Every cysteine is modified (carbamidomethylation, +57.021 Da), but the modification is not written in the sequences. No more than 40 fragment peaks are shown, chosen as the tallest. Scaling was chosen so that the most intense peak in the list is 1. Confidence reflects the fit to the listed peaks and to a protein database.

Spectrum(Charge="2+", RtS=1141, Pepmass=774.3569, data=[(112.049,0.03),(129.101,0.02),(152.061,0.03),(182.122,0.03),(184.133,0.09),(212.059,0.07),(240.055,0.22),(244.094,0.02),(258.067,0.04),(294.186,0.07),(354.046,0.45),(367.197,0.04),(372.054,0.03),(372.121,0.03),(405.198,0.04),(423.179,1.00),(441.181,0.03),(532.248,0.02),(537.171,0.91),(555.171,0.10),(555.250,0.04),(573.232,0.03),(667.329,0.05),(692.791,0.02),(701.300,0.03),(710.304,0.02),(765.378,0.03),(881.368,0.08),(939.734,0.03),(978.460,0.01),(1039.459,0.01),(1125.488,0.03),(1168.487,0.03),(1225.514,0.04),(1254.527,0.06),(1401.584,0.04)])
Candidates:
* KGHGENEEPFEFK (90%)
Elemental formula: C69H98N18O23
Monoisotopic mass: 1546.7052 Da
Mass error: -3.9 ppm
Bond coverage: 8 of 12
Neutral mass: 1546.699 Da
Order taken from the database: G2-H3, N6-E8, P9-F10
Assigned peaks: 667.329 = y(5); 1039.459 = y(8); 1168.487 = y(9); 1225.514 = y(10); 710.304 = y(12)^2; 881.368 = b(8); 441.181 = b(8)^2; 1125.488 = b(10); 1254.527 = b(11); 1401.584 = b(12); 701.300 = b(12)^2; 129.101 = y(1)-18; 692.791 = b(12)-17^2

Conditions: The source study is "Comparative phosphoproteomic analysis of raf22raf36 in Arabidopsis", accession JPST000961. Organism(s): Arabidopsis thaliana. The proteins were cleaved with trypsin. The measurements were made on TripleTOF 5600.